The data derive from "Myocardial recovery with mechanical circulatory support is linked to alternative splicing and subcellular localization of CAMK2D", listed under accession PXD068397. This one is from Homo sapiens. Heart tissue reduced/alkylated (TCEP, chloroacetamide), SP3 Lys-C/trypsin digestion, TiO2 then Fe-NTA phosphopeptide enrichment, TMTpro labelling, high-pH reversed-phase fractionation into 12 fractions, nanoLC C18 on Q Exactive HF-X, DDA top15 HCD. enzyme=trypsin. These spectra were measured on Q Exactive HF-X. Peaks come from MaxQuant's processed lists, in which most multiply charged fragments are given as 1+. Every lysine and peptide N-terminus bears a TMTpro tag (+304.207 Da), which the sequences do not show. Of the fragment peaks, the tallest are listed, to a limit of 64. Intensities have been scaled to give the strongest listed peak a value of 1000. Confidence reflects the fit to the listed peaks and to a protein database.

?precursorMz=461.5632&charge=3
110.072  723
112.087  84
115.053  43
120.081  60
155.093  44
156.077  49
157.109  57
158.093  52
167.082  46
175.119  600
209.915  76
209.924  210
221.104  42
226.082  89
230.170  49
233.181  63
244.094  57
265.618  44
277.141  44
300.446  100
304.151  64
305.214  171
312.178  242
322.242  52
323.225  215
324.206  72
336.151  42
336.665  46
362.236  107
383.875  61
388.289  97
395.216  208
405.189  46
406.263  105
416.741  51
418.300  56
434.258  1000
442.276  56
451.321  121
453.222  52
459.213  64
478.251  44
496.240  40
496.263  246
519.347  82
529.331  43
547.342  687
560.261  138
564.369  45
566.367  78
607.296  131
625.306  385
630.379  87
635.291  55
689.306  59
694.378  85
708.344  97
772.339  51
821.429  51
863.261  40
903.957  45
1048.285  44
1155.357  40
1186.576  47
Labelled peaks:
- 110.072: imm(H)
- 112.087: imm(R-NH3)
- 157.109: y1-H2O
- 158.093: y1-NH3
- 175.119: y1
- 305.214: intact tag
- 312.178: y2
- 336.151: y5-H2O++
- 395.216: y3-CH4SO
- 406.263: a1
- 434.258: b1
- 459.213: y3
- 496.263: y4-CH4SO
- 519.347: a2
- 529.331: b2-H2O
- 547.342: b2
- 560.261: y4
- 625.306: y5-CH4SO
- 630.379: b3-CH4SO
- 689.306: y5
- 694.378: b3
- 772.339: y6-CH4SO
Matches:
- ELM[Oxidation]ETM[Oxidation]HR 0.70